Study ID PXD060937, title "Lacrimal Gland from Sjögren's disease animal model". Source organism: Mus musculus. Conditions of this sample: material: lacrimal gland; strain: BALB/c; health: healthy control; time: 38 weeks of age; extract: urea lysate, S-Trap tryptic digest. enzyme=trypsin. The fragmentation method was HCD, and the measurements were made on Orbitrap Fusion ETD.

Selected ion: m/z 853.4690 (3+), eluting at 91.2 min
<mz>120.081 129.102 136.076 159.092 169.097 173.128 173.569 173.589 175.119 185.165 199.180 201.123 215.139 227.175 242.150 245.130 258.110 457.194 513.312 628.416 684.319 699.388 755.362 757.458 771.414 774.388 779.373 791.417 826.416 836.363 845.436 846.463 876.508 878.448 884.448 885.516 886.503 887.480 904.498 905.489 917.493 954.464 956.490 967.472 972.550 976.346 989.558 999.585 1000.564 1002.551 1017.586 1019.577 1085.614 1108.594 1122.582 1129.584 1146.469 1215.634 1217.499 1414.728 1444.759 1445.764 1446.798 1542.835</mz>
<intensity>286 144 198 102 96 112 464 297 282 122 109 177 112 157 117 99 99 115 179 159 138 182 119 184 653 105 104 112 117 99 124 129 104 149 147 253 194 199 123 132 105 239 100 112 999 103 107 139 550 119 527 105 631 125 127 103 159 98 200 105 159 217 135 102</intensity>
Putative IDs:
1) QQLNIHGLLPPC[Methylthio]IISQELQVLR: very likely
Chemical formula: C113H192N32O31S2 | Precursor error: -0.8 ppm | Backbone bonds with an ion: 9 of 21 | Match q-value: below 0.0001 | Protein: NADP-dependent malic enzyme (Me1, P06801) | Measured neutral mass: 2557.385 Da | Residues whose order the peaks leave open: Q1-G7, P11-I14, L18-L21
Matched peaks: 173.128 (int IS-CO); 175.119 (y1+); 199.180 (int LL-CO); 201.123 (int IS); 227.175 (int LL); 242.150 (int QL); 258.110 (int QE); 457.194 (int LPPC[Methylthio]); 628.416 (y5+); 757.458 (y6+); 771.414 (y13++); 774.388 (b7-NH3+); 791.417 (b7+); 876.508 (a8+); 885.516 (y7+); 887.480 (b8-NH3+); 904.498 (b8+); 972.550 (y8+); 1000.564 (b9-NH3+); 1017.586 (b9+); 1444.759 (y12+); 1445.764 (y12+ M+1)